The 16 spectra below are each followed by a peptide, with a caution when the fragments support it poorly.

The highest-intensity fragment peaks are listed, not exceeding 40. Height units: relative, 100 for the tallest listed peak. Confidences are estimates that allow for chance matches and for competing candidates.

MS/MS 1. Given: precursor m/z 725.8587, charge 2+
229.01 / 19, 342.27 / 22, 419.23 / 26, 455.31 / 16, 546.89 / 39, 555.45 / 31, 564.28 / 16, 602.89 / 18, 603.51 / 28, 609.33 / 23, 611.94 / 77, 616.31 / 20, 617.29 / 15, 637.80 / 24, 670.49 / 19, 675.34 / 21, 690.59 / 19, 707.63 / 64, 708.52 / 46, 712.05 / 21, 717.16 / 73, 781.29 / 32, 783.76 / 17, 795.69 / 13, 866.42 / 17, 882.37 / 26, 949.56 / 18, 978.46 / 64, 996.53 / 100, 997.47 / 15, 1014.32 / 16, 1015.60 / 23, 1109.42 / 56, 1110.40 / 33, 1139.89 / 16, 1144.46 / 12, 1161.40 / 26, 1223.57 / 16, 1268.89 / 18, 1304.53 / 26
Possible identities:
1) DLLLNTM[+15.9949]SQEE[+14.0157]K (prob. 0.85)
Annotation:
- 229.01: b2
- 342.27: b3
- 419.23: y3
- 455.31: b4
- 555.45: y9 2+
- 602.89: y10-H2O 2+
- 611.94: y10 2+
- 616.31: y5-H2O
- 670.49: b6
- 717.16: p-H2O 2+
- 781.29: y6
- 882.37: y7
- 996.53: y8
- 997.47: y8 M+1
- 1014.32: b9-H2O
- 1109.42: y9
- 1110.40: y9 M+1
- 1144.46: b10-NH3
- 1161.40: b10
- 1304.53: b11

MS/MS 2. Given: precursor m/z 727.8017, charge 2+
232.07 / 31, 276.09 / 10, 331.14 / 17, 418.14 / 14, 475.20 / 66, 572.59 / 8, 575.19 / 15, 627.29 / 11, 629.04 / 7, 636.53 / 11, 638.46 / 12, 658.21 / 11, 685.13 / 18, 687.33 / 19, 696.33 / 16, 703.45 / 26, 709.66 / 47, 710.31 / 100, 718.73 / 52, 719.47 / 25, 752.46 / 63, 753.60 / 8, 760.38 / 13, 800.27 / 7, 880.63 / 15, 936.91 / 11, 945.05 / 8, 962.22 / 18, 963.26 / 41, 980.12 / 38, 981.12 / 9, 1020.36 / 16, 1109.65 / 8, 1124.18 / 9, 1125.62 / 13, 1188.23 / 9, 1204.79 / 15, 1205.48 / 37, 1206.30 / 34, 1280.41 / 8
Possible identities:
1) [+42.0106]-DGMDNQGGYGSVGR (prob. 0.85)
Annotation:
- 232.07: y2
- 331.14: y3
- 418.14: y4
- 475.20: y5
- 575.19: b5
- 638.46: y6
- 685.13: b6-H2O
- 703.45: b6
- 718.73: p-H2O 2+
- 752.46: y8
- 753.60: y8 M+1
- 760.38: b7
- 800.27: b8-NH3
- 880.63: y9
- 962.22: b9-H2O
- 963.26: b9-NH3
- 980.12: b9
- 981.12: b9 M+1
- 1020.36: b10-NH3
- 1109.65: y11
- 1124.18: b11
- 1205.48: b12-H2O
- 1206.30: b12-H2O M+1
- 1280.41: b13

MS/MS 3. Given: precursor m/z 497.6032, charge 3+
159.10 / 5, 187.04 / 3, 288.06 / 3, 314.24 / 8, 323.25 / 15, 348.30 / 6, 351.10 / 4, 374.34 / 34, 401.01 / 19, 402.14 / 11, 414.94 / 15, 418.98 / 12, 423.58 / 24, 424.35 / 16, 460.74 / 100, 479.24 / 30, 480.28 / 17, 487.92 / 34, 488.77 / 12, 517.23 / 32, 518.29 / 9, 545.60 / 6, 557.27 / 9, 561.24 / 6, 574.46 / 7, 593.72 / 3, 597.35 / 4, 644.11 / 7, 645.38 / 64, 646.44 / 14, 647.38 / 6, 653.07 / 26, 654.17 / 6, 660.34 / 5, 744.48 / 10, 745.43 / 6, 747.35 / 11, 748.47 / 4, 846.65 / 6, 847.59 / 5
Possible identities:
1) SVKLEW[+3.9949]VQDNIR (prob. 0.85)
Annotation:
- 159.10: a2
- 187.04: b2
- 288.06: y2
- 323.25: y5 2+
- 374.34: b6 2+
- 414.94: b7-H2O 2+
- 423.58: b7 2+
- 479.24: b8-H2O 2+ or b8-NH3 2+
- 487.92: b8 2+
- 517.23: y4
- 518.29: y4 M+1
- 557.27: b5
- 645.38: y5
- 646.44: y5 M+1
- 653.07: y10 2+
- 744.48: y6
- 745.43: y6 M+1
- 747.35: b6
- 748.47: b6 M+1

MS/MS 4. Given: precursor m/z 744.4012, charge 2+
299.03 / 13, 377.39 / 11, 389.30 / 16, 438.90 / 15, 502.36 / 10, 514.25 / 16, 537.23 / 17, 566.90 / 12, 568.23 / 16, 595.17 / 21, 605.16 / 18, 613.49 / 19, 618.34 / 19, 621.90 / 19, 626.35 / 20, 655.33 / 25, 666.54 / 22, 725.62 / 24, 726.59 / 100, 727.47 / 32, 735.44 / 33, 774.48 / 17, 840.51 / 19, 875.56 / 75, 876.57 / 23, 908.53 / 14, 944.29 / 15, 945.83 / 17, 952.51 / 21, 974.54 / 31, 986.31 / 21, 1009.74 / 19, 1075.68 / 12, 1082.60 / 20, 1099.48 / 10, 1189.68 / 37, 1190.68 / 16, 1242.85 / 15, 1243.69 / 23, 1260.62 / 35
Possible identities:
1) NLANTVTE[+14.0157]EILEK (prob. 0.60)
2) NLANTVTEE[+14.0157]ILEK (prob. 0.30)
Too few site-determining ions to place the modification firmly.
Annotation (best match):
- 299.03: b3
- 389.30: y3
- 502.36: y4
- 514.25: b5
- 613.49: b6 or y5-H2O
- 735.44: p-H2O 2+
- 774.48: y6
- 840.51: b8-NH3
- 875.56: y7
- 876.57: y7 M+1
- 974.54: y8
- 1075.68: y9
- 1082.60: b10-NH3
- 1099.48: b10
- 1189.68: y10
- 1190.68: y10 M+1
- 1243.69: y11-NH3
- 1260.62: y11

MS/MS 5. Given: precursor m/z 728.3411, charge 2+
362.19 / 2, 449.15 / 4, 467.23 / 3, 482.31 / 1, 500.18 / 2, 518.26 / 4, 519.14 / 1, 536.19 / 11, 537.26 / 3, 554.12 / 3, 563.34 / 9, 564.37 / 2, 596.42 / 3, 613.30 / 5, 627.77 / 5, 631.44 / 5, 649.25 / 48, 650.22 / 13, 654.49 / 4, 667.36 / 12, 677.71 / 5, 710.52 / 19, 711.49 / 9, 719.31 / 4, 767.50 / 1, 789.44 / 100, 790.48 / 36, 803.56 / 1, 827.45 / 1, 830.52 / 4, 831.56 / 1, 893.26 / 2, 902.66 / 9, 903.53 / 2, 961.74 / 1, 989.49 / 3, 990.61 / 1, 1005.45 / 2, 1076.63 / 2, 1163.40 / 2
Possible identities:
1) [+42.0106]-YSSSSIPEPFGSR (prob. 0.85)
Annotation:
- 362.19: b3-H2O
- 449.15: b4-H2O
- 467.23: b4
- 536.19: b5-H2O
- 554.12: b5
- 563.34: y5
- 564.37: y5 M+1
- 649.25: b6-H2O
- 650.22: b6-H2O M+1
- 667.36: b6
- 719.31: p-H2O 2+
- 789.44: y7
- 790.48: y7 M+1
- 902.66: y8
- 903.53: y8 M+1
- 989.49: y9
- 1076.63: y10

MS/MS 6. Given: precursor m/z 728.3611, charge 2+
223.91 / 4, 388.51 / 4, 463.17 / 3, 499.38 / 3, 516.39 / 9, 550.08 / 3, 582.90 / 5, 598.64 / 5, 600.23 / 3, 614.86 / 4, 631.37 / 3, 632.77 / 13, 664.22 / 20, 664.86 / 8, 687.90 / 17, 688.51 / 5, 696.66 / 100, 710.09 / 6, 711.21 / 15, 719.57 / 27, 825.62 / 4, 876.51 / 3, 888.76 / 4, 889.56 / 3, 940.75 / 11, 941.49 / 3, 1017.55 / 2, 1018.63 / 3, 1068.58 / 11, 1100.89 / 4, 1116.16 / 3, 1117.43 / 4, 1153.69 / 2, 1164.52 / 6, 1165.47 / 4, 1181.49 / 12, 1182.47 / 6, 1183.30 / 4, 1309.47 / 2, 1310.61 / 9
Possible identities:
1) KYM[+15.9949]EE[+14.0157]NDQLKK (prob. 0.80)
2) KYM[+15.9949]E[+14.0157]ENDQLKK (prob. 0.05)
Too few site-determining ions to place the modification firmly.
Annotation (best match):
- 388.51: y3
- 499.38: y4-NH3
- 516.39: y4
- 631.37: y5
- 664.22: y10 2+
- 711.21: b5
- 719.57: p-H2O 2+
- 825.62: b6
- 888.76: y7
- 940.75: b7
- 1017.55: y8
- 1068.58: b8
- 1153.69: a9
- 1181.49: b9
- 1182.47: b9 M+1
- 1310.61: y10-NH3

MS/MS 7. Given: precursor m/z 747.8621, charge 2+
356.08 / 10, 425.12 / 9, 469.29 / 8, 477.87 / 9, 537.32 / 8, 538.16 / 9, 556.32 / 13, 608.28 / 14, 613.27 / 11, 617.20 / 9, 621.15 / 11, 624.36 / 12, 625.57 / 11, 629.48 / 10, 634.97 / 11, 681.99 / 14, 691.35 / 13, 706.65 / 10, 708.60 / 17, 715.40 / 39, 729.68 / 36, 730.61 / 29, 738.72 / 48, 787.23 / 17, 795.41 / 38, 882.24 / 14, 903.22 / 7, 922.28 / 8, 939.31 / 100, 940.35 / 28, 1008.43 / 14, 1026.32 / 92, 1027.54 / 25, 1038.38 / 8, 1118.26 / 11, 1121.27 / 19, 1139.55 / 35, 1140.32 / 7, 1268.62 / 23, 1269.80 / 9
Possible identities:
1) ILELSGSSSEDSE[+14.0157]K (prob. 0.50)
2) ILELSGSSSE[+14.0157]DSEK (prob. 0.35)
Too few site-determining ions to place the modification firmly.
Annotation (best match):
- 356.08: b3
- 469.29: b4
- 538.16: b5-H2O
- 556.32: b5
- 613.27: b6
- 621.15: y5
- 634.97: y12 2+
- 738.72: p-H2O 2+
- 787.23: b8
- 795.41: y7
- 882.24: y8
- 922.28: y9-NH3
- 939.31: y9
- 940.35: y9 M+1
- 1008.43: y10-H2O
- 1026.32: y10
- 1118.26: b11
- 1139.55: y11
- 1268.62: y12
- 1269.80: y12 M+1

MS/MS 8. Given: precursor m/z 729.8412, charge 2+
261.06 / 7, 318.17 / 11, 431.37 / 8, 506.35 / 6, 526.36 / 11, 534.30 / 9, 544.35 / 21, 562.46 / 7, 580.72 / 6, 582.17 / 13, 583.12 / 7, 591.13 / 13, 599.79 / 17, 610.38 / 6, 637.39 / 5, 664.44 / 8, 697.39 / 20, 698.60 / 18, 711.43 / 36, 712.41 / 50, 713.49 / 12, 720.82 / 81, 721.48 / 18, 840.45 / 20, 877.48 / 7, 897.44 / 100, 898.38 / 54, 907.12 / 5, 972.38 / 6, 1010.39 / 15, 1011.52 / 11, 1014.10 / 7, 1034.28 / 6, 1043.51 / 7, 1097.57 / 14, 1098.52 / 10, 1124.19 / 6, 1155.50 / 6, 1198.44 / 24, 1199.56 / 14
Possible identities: unidentified

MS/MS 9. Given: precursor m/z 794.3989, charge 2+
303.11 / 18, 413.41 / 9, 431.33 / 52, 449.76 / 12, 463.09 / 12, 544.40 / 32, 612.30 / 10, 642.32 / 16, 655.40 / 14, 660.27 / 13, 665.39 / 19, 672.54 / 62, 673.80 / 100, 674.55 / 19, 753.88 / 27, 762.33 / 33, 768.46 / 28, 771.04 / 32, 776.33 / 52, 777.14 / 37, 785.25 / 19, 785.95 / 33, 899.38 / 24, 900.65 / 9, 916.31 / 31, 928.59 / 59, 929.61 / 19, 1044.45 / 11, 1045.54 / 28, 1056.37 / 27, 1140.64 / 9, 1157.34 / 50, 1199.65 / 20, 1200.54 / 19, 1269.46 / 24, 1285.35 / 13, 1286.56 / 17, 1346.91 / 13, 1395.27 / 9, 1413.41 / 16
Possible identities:
1) LQM[+15.9949]E[+14.0157]QQQQLQQR (prob. 0.90)
Annotation:
- 303.11: y2
- 431.33: y3
- 544.40: y4
- 642.32: b5-H2O
- 655.40: y5-NH3
- 660.27: b5
- 672.54: y5
- 673.80: y10 2+
- 785.25: p-H2O 2+
- 899.38: b7-NH3
- 916.31: b7
- 928.59: y7
- 929.61: y7 M+1
- 1044.45: b8
- 1056.37: y8
- 1140.64: b9-NH3
- 1157.34: b9
- 1199.65: y9
- 1346.91: y10

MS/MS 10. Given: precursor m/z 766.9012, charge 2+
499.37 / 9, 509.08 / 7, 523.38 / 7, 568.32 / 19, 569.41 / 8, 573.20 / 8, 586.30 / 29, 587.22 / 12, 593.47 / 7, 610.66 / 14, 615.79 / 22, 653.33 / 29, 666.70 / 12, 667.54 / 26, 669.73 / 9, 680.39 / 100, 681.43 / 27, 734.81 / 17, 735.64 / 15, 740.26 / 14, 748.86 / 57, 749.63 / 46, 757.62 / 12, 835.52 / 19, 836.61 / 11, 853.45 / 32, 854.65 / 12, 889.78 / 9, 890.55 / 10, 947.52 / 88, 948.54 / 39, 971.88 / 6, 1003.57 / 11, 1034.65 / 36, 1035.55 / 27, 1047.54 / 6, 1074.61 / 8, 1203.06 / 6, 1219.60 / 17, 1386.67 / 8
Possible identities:
1) [+42.0106]-ASIGQSPGLPSTTFK (prob. 0.80)
Annotation:
- 499.37: b5
- 568.32: b6-H2O
- 569.41: b6-H2O M+1
- 586.30: b6
- 587.22: b6 M+1
- 610.66: y12 2+
- 680.39: y6
- 681.43: y6 M+1
- 740.26: b8
- 835.52: b9-H2O
- 836.61: b9-H2O M+1
- 853.45: b9
- 854.65: b9 M+1
- 947.52: y9
- 948.54: y9 M+1
- 1034.65: y10
- 1035.55: y10 M+1
- 1219.60: y12
- 1386.67: b14

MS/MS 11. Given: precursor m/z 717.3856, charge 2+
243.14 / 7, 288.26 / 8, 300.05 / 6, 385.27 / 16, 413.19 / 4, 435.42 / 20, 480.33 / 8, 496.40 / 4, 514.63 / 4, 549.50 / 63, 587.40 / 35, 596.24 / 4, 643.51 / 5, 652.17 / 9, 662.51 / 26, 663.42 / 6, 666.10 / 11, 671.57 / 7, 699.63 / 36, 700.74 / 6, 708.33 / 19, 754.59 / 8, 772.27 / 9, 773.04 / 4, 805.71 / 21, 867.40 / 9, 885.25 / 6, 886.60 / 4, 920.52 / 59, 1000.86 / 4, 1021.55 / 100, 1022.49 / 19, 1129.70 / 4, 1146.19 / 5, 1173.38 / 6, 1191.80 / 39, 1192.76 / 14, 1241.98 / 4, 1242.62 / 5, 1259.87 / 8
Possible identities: not identified

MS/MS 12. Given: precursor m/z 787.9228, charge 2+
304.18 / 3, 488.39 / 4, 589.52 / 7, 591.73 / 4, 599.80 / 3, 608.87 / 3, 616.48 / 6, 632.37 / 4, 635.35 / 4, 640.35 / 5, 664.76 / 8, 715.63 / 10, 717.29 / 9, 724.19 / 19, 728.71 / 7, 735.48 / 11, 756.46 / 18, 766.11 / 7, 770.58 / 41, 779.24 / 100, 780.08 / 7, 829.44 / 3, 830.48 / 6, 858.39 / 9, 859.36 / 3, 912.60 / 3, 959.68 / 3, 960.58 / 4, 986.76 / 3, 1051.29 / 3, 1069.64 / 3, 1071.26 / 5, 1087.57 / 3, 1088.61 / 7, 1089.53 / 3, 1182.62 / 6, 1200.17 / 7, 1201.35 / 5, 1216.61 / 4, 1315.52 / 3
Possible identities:
1) TQEKEQ[+0.9840]IKTLNNK (prob. 0.99)
Annotation:
- 488.39: y4
- 589.52: y5
- 608.87: y10 2+
- 616.48: b5
- 664.76: y11-H2O 2+ or y11-NH3 2+
- 717.29: y6
- 779.24: p-H2O 2+
- 858.39: b7
- 859.36: b7 M+1
- 959.68: y8
- 1069.64: b9-H2O
- 1087.57: b9
- 1088.61: y9
- 1089.53: y9 M+1
- 1182.62: b10-H2O
- 1216.61: y10

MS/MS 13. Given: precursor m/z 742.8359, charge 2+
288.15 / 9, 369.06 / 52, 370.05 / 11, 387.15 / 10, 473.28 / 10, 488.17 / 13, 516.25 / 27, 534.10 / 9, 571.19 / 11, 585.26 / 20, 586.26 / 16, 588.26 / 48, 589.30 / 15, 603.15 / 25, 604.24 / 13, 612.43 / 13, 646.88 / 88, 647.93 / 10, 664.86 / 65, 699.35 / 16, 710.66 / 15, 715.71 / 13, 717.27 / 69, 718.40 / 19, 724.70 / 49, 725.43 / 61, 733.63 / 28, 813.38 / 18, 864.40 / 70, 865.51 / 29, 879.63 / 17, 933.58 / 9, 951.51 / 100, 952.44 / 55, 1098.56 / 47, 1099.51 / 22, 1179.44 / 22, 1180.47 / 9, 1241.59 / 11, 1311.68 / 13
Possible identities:
1) ENE[+14.0157]FSFEDNAIR (prob. 0.70)
2) E[+14.0157]NEFSFEDNAIR (prob. 0.20)
Too few site-determining ions to place the modification firmly.
Annotation (best match):
- 288.15: y2
- 369.06: b3-H2O
- 387.15: b3
- 473.28: y4
- 516.25: b4-H2O
- 534.10: b4
- 571.19: y5-NH3
- 588.26: y5
- 589.30: y5 M+1
- 603.15: b5-H2O
- 612.43: y10-H2O 2+
- 699.35: y6-H2O
- 717.27: y6
- 718.40: y6 M+1
- 733.63: p-H2O 2+
- 864.40: y7
- 865.51: y7 M+1
- 951.51: y8
- 952.44: y8 M+1
- 1098.56: y9
- 1099.51: y9 M+1
- 1179.44: b10-H2O
- 1241.59: y10

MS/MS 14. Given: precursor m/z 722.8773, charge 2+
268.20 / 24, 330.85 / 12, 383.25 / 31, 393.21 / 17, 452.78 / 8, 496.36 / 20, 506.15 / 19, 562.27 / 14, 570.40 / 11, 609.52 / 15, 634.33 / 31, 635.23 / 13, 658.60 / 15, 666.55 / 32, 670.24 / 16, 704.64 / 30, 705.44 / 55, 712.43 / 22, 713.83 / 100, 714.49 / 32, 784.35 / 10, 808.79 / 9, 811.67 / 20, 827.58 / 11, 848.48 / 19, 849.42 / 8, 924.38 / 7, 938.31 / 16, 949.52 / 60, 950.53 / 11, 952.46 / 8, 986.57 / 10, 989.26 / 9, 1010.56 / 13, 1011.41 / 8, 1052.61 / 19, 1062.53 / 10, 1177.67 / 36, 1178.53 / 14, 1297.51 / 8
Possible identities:
1) [+26.0157]-LQDLTDVQIM[+15.9949]AR (prob. 0.80)
Annotation:
- 268.20: b2
- 383.25: b3
- 393.21: y3
- 496.36: b4
- 634.33: y5
- 635.23: y5 M+1
- 712.43: b6
- 713.83: p-H2O 2+
- 848.48: y7
- 849.42: y7 M+1
- 949.52: y8
- 950.53: y8 M+1
- 1052.61: b9
- 1062.53: y9
- 1177.67: y10
- 1178.53: y10 M+1

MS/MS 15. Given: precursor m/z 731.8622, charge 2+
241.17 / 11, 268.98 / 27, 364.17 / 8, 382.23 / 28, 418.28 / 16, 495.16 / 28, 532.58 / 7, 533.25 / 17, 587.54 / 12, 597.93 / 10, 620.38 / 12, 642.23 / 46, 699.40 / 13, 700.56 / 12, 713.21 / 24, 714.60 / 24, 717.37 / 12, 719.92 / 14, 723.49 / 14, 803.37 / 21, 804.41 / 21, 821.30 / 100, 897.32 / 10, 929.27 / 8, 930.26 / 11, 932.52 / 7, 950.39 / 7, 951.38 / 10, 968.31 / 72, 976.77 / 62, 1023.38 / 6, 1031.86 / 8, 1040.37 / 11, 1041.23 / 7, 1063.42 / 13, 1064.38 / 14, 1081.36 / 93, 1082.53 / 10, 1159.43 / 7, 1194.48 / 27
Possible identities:
1) [+26.0157]-ELILFSNSDNER (prob. 0.90)
Annotation:
- 241.17: a2
- 268.98: b2
- 364.17: b3-H2O
- 382.23: b3
- 418.28: y3
- 495.16: b4
- 533.25: y4
- 597.93: y10 2+
- 620.38: y5
- 642.23: b5
- 821.30: y7
- 930.26: b8
- 950.39: y8-H2O
- 951.38: y8-NH3
- 968.31: y8
- 1063.42: y9-H2O
- 1064.38: y9-NH3
- 1081.36: y9
- 1082.53: y9 M+1
- 1159.43: b10
- 1194.48: y10

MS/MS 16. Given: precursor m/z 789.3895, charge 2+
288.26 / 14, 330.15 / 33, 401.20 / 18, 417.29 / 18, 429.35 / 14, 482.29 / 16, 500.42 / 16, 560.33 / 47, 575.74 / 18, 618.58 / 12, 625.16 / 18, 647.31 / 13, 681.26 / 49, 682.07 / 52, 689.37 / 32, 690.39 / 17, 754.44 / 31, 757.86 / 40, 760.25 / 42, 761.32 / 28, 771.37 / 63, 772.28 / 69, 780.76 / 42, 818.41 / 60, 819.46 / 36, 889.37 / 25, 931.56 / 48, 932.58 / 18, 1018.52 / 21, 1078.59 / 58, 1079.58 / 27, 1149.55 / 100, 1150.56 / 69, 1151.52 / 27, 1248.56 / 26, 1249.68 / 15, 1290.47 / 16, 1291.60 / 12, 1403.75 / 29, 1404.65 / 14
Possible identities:
1) SELVAM[+15.9949]LEEE[+14.0157]ELR (prob. 0.80)
2) SELVAM[+15.9949]LEEEE[+14.0157]LR (prob. 0.10)
Too few site-determining ions to place the modification firmly.
Annotation (best match):
- 288.26: y2
- 330.15: b3
- 417.29: y3
- 429.35: b4
- 482.29: b5-H2O
- 500.42: b5
- 560.33: y4
- 625.16: y10 2+
- 647.31: b6
- 681.26: y11 2+
- 689.37: y5
- 690.39: y5 M+1
- 780.76: p-H2O 2+
- 818.41: y6
- 819.46: y6 M+1
- 889.37: b8
- 931.56: y7
- 932.58: y7 M+1
- 1018.52: b9
- 1078.59: y8
- 1079.58: y8 M+1
- 1149.55: y9
- 1150.56: y9 M+1
- 1248.56: y10
- 1249.68: y10 M+1
- 1290.47: b11
- 1291.60: b11 M+1
- 1403.75: b12
- 1404.65: b12 M+1

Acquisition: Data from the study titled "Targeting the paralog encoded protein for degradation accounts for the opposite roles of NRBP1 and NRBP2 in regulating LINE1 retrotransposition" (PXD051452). Taxon: Homo sapiens. Digestion of the proteins employed trypsin. Fragment tolerance: 0.5 m/z.